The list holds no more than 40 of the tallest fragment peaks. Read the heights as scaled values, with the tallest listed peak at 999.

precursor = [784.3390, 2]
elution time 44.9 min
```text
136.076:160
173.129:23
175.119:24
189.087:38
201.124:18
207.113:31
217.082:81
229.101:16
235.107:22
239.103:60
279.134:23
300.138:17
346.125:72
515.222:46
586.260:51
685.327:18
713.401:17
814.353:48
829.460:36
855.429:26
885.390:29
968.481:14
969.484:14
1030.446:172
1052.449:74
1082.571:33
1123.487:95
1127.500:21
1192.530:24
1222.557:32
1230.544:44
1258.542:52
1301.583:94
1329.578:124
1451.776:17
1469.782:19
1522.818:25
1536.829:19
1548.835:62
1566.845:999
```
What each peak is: 136.08 (Y immonium), 189.09 (a2), 217.08 (b2), 239.10 (y2), 300.14 (int. PMA), 346.13 (b3), 1030.45 (b10), 1052.45 (y10), 1123.49 (y11), 1127.50 (b11), 1222.56 (y12), 1230.54 (a12), 1258.54 (b12), 1301.58 (a13), 1329.58 (b13)
Plausible peptides:
1) SEEVAGGREDPMAYG, 0.99
Elemental formula: C64H98N18O26S | Share of listed intensity explained: 41% | Cleavages seen: 8 of 14 | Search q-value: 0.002 | Protein: Ameloblastin (AMBN, Q9NP70) | Residues: 262-276 | Protein's organism: Homo sapiens | Stretches of unproven order: S1-E2, G6-D10, Y14-G15

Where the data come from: Sample species: Homo sapiens. Sample details: material: tooth enamel (archaeological remains). Digestion enzyme: none used. For these measurements the instrument was Q Exactive.